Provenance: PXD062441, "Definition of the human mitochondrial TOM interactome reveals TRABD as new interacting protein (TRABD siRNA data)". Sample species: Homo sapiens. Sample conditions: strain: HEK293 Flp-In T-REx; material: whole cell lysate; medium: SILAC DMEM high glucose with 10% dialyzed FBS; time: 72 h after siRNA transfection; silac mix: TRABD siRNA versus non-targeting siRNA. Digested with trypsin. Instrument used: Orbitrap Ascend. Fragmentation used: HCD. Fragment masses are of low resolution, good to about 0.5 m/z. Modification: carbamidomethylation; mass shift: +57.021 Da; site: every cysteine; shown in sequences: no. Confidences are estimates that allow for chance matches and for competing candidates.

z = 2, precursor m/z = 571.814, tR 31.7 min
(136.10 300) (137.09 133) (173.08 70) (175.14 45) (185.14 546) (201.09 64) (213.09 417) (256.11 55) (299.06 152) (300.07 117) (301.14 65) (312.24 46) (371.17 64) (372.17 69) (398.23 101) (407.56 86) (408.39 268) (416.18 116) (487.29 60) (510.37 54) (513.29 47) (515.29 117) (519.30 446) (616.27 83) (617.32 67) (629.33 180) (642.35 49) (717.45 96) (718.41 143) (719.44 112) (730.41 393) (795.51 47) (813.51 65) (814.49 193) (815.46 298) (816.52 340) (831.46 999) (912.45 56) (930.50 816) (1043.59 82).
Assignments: y1 +R[+10.0083] at 185.14, y2 +A at 256.11, y3 +C at 416.18, y4 +V at 515.29, y5 +N at 629.33, y6 +T at 730.41, y7 +T at 831.46, y8 +V at 930.50, y9 +L at 1043.59, b2 +VL at 213.09, b3 +V at 312.24, y3-H2O at 398.23, y7-H2O at 813.51, y7-NH3 at 814.49, y8-H2O at 912.45, y9-H2O++ at 513.29
Candidate sequences:
1) VLVTTNVCAR[+10.0083], probability 99%
PTMs: a heavy SILAC label on R10
Chemical formula: C41[13C]6H85N11[15N]4O15S
Explained intensity: 57%
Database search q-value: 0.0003
Residues the ladder does not order: none